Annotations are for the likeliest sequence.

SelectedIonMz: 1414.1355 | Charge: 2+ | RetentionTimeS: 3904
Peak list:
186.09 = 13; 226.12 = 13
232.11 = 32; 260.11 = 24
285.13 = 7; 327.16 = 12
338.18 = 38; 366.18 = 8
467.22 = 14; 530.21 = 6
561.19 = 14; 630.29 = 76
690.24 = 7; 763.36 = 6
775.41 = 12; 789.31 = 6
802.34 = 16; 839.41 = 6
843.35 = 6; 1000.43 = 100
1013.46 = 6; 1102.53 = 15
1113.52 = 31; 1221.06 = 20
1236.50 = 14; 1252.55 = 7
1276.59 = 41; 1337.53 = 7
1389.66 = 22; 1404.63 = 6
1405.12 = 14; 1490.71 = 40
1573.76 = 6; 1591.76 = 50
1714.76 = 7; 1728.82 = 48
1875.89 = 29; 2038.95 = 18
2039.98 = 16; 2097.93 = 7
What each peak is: 338.18 [y2+], 467.22 [y3+], 630.29 [y4+], 802.34 [y6+], 1000.43 [y8+], 1113.52 [y9+], 1276.59 [y10+], 1389.66 [y11+], 1490.71 [y12+], 1591.76 [y13+], 1728.82 [y14+], 1875.89 [y15+], 2038.95 [y16+], 260.11 [b2+], 561.19 [b5+], 690.24 [b6+], 789.31 [b7+], 1236.50 [b10+], 1337.53 [b11+], 1714.76 [b14+], 1013.46 [b17++], 1573.76 [y13-H2O+], 232.11 [a2+], 1405.12 [precursor-H2O++], 285.13 [int. FH]
Ranked matches:
1. C(cam)VEGDEVYFHTTLYLPTGDYEYR, very strong, 99%
Matched intensity: 81%
Cleavages seen: 16 of 22
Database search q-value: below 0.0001
From protein: Uncharacterized protein (LMXM_31_3010, E9B384)
Residues: 319-341
Organism: Leishmania mexicana
Precursor neutral mass: 2826.256 Da

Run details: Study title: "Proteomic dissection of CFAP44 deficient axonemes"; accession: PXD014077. Sample from Leishmania mexicana MHOM/GT/2001/U1103. Experimental condition: strain: MHOM/GT/2001/U1103 Cas9 T7; material: flagellar skeletons (axonemes) of promastigotes; genotype: parental (Cas9 T7); extract: detergent- and salt-insoluble flagellar skeleton fraction. Digestion enzyme: trypsin. The measurements used Q Exactive as the mass spectrometer and HCD for fragmentation.